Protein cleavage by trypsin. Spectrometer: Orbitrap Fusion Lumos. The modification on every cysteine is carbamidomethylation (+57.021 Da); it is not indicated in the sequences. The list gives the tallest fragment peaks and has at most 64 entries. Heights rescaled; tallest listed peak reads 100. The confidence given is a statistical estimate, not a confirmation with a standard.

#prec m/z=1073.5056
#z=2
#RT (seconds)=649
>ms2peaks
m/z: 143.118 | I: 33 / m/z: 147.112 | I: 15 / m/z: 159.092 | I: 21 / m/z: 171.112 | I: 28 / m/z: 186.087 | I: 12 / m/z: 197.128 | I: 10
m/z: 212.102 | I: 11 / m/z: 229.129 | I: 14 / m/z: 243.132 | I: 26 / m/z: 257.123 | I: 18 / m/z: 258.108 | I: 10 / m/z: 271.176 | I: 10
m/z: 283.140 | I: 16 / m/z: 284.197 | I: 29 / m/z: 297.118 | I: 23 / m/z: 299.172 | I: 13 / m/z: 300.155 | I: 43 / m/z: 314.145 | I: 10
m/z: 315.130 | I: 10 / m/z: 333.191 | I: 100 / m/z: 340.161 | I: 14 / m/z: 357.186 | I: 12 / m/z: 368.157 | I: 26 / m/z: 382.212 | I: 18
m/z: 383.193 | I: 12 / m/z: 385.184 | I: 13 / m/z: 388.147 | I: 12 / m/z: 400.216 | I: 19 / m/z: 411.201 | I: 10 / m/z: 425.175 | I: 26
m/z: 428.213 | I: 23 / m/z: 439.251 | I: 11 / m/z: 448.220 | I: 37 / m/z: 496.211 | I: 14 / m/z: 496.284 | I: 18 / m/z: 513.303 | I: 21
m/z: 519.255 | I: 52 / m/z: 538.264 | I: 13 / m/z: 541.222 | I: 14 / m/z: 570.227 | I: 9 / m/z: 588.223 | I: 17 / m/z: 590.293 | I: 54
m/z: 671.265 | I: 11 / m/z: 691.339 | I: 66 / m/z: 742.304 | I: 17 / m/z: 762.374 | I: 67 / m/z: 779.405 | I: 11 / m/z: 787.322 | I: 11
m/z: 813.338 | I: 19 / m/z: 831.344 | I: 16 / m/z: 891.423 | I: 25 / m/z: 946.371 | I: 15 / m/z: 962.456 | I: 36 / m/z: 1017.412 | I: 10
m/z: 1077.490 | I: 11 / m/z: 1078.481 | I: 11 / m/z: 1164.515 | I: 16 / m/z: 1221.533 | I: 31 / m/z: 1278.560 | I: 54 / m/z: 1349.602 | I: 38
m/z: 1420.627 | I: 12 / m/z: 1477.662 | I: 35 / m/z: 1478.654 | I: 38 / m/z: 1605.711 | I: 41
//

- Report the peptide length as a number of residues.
  A total of 24 residues.

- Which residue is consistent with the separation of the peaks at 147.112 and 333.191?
  Between the peaks lies a gap of 186.079, matching tryptophan (W), for which the residue mass is 186.079.

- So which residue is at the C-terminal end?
  Lysine (K).

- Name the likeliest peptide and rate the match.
  GILEGAGAGAAGGSDAEATAADWK (prob. 99%)

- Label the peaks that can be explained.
  333.191 [y(2)]; 762.374 [y(7)]; 691.339 [y(6)]; 590.293 [y(5)]; 1278.560 [y(13)]; 519.255 [y(4)]; 300.155 [int(LEG)]; 1605.711 [y(18)]; 1478.654 [y(16) 13C]; 1349.602 [y(14)]; 448.220 [y(3)]; 962.456 [y(9)]; 1477.662 [y(16)]; 143.118 [a(2)]; 1221.533 [y(12)]; 284.197 [b(3)]; 171.112 [b(2)]; 243.132 [int(LE)]; 891.423 [y(8)]; 159.092 [Imm-W]; 257.123 [int(GAGA)]; 1164.515 [y(11)]; 147.112 [y(1)]; 1420.627 [y(15)]; 186.087 [int(GAG)]; 1077.490 [y(10)]; 779.405 [b(10)-H2O]; 315.130 [int(EGAG)]; 258.108 [int(EGA)]

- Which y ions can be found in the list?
  y1, y2, y3, y4, y5, y6, y7, y8, y9, y10, y11, y12, y13, y14, y15, y16 and y18.

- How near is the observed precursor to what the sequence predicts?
  From the calculated m/z, 1073.5060, an error of -0.4 ppm follows.

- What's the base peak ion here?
  The ion y(2) accounts for m/z 333.191: the last 2 residues (WK), charge 1+.